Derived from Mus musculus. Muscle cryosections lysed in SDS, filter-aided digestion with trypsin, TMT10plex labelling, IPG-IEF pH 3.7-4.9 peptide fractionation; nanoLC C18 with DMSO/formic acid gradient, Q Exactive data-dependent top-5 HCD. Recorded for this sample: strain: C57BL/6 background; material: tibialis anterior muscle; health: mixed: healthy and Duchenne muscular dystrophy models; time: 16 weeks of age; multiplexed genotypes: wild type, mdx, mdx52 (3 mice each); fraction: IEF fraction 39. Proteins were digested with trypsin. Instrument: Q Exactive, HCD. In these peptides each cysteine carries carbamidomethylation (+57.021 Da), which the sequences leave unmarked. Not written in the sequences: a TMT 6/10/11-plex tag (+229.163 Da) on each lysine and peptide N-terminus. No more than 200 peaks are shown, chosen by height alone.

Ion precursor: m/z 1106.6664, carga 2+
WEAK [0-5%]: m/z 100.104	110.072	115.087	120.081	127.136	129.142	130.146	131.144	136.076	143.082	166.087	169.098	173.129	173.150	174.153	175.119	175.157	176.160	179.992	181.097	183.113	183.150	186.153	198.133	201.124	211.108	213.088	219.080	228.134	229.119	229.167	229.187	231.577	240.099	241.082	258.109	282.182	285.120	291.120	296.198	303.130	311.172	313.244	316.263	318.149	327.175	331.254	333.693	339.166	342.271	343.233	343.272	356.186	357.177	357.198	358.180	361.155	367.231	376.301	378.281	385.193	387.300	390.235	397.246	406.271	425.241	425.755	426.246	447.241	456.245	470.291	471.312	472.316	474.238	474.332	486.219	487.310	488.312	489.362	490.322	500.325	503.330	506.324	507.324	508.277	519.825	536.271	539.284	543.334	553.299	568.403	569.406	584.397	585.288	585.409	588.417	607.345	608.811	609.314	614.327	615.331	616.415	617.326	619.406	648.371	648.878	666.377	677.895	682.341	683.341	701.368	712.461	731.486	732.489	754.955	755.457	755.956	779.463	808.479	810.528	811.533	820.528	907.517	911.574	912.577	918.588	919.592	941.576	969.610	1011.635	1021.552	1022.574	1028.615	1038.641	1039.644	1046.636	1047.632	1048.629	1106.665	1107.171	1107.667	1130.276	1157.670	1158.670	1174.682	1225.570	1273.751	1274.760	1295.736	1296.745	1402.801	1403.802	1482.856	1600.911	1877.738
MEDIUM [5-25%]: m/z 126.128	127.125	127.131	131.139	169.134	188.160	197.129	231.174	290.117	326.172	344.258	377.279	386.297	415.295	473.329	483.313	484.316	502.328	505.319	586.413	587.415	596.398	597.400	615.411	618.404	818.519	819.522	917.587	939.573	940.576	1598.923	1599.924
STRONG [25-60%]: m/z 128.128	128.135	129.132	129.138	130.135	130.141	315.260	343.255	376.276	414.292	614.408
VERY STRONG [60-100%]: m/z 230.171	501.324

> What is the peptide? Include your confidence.
IASLPVEVQEVSLLEK (0.99)

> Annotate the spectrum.
intact tag	230.171
b3	501.324
b1	343.255
b2	414.292
reporter ion	129.132
y1	376.276
b4	614.408
reporter ion	129.138
reporter ion	130.135
a1	315.260
reporter ion	128.135
reporter ion	130.141
reporter ion	128.128
b3-H2O	483.313
b3 M+1	502.328
a4	586.413
b4-H2O	596.398
reporter ion	127.131
reporter ion	131.139
b4 M+1	615.411
y2	505.319
reporter ion	127.125
internal PVE	326.172
a3	473.329
y3	618.404
y5	818.519
internal PV-CO	169.134
intact tag M+1	231.174
reporter ion	126.128
b1 M+1	344.258
y5 M+1	819.522
b4-H2O M+1	597.400
b2 M+1	415.295
y12 M+1	1599.924
y6	917.587
y12	1598.923
b7	939.573
b7 M+1	940.576
internal PV	197.129
a2	386.297
y1 M+1	377.279
a4 M+1	587.415
b3-H2O M+1	484.316
internal QE	258.109
y4	731.486
y2 M+1	506.324
y8	1174.682
y7	1046.636
b6	810.528
y3 M+1	619.406
a1 M+1	316.263
b3 M+2	503.330
internal PVEV	425.241
b7 M+2	941.576
internal PVEVQE	682.341
b6 M+1	811.533
y2-H2O	487.310
y4 M+1	732.489
internal EVQ	357.177
internal SL-H2O	183.113
y9	1273.751
internal PVE M+1	327.175
a3 M+1	474.332
internal PVEVQ	553.299
y6 M+1	918.588
b8	1038.641
internal VE	229.119
b8 M+1	1039.644
y7 M+1	1047.632
internal VQ	228.134
internal EVQ-H2O	339.166
internal SL	201.124
a7	911.574
b10	1295.736
internal QE-H2O	240.099
b4 M+2	616.415
y8-NH3 M+1	1158.670
y10	1402.801
b10 M+1	1296.745
internal VE-H2O	211.108
y10 M+1	1403.802
y9 M+1	1274.760
parent++	1106.665
reporter ion	127.136
y1 M+2	378.281
internal PVEVQE M+1	683.341
reporter ion	131.144
y8-NH3	1157.670
a7 M+1	912.577
y7 M+2	1048.629
a2 M+1	387.300
internal SLPV	397.246
y7-H2O	1028.615
y2 M+2	507.324
y5 M+2	820.528
a4 M+2	588.417
internal EVQE	486.219
y6 M+2	919.592
internal EVQ M+1	358.180
reporter ion	129.142
internal PVEV M+1	426.246
internal SL-CO	173.129
internal PV M+1	198.133
y2-H2O M+1	488.312
reporter ion	130.146
internal VEVQ	456.245

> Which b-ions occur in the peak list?
b1, b2, b3, b4, b6, b7, b8 and b10.

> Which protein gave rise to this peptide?
Regulation of nuclear pre-mRNA domain-containing protein 1A (Rprd1a, Q8VDS4), residues 187 to 202.

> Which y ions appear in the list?
y1, y2, y3, y4, y5, y6, y7, y8, y9, y10 and y12.